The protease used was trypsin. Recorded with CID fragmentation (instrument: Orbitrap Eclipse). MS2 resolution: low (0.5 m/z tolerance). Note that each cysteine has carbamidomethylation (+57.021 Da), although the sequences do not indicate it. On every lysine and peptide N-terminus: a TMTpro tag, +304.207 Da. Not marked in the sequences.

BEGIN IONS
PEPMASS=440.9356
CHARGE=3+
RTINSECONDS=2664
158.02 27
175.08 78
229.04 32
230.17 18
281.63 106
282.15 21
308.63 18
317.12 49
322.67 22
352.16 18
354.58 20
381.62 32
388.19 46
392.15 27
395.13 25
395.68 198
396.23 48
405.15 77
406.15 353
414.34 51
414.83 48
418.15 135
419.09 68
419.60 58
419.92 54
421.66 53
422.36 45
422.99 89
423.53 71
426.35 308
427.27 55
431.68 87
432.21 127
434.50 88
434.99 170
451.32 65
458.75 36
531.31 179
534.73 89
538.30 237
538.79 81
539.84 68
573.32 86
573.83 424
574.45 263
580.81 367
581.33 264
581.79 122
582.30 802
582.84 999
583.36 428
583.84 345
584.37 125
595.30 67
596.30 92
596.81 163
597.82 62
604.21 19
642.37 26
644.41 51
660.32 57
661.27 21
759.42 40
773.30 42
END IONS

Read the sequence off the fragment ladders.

The precursor ion (m/z 440.9356, charge 3+) has a neutral mass of 1319.785 Da.

From a start of water plus a proton (19.018), the y ions read from the C-terminal end:
y1 175.08: +156.06 = R
y3 317.12: +142.04 = possibly A + A
y4 418.15: +101.03 = T
y5 531.31: +113.16 = L/I
y6 660.32: +129.01 = E
y7 759.42: +99.10 = V
Last y -> MH+ (whole peptide): 561.37 = a gap consistent with A + W, or C(+57.02) + P, or E + Q, or R + T, after taking off the terminal +304.21

Putting the steps together: (561.37 Da)VELT(142.04 Da)R. This is not a full sequence. Mass does not tell L from I, so L stands for either.

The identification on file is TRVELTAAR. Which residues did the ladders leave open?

- (tmtpro)-TR: calculated 561.356, observed 561.37
- AA: calculated 142.074, observed 142.04
Calculated mass 1319.785 Da; observed 1319.785 Da.

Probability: 99%
What each peak is:
573.83 → b8++
406.15 → b1
538.30 → b7++
395.68 → b4++
531.31 → y5
434.99 → prec-H2O+++
418.15 → y4
281.63 → b2++
175.08 → y1
660.32 → y6
317.12 → y3
759.42 → y7